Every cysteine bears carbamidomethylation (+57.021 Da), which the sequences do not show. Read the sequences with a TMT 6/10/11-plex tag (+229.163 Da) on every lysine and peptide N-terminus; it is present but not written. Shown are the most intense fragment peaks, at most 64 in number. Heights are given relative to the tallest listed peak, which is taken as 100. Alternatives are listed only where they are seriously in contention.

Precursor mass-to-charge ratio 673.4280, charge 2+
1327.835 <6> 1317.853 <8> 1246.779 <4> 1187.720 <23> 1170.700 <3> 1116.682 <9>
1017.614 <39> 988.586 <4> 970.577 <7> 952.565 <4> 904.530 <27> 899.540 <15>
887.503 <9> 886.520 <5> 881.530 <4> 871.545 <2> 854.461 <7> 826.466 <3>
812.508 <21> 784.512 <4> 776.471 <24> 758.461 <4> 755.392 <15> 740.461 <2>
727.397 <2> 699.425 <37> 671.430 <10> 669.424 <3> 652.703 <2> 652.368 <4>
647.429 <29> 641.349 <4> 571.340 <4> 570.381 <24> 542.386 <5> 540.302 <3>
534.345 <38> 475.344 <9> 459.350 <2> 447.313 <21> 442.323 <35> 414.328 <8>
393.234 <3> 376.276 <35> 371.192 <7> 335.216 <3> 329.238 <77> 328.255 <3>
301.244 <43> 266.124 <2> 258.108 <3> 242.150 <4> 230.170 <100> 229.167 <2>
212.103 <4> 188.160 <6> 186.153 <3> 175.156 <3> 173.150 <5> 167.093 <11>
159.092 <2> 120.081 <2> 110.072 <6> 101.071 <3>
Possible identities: {"VIQELSAK": 0.99}
PTMs: only the fixed ones
Formula: C55[13C]8H110N12[15N]2O17
Monoisotopic mass: 1344.8382 Da
Precursor mass error: +2.4 ppm
Intensity explained: 79%
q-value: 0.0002
Precursor neutral mass: 1344.841 Da
Order not shown by the fragments: none
Ion assignments: immonium Q = 101.07, cleaved tag = 230.17, int IQ = 242.15, int QE = 258.11, a(1) = 301.24, b(1) = 329.24, int IQE = 371.19, y(1) = 376.28, a(2) = 414.33, b(2) = 442.32, y(2) = 447.31, y(3) = 534.35, a(3) = 542.39, b(3) = 570.38, y(4) = 647.43, a(4) = 671.43, b(4) = 699.43, y(5)-H2O = 758.46, y(5) = 776.47, a(5) = 784.51, b(5) = 812.51, a(6) = 871.55, b(6)-H2O = 881.53, y(6)-H2O = 886.52, y(6)-NH3 = 887.50, b(6) = 899.54, y(6) = 904.53, b(7)-H2O = 952.57, b(7) = 970.58, y(7) = 1017.61

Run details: The sample comes from Staphylococcus aureus. Cells or lysate treated with ticagrelor doses, heated across a temperature range; soluble protein collected, processed by modified SP3, trypsin-digested, TMT-labelled, analysed by shotgun LC-MS/MS on a Q Exactive Orbitrap. Sample details: tmt mix: ticagrelor doses and temperatures (2D thermal proteome profiling). The digesting enzyme was trypsin. Run on Q Exactive.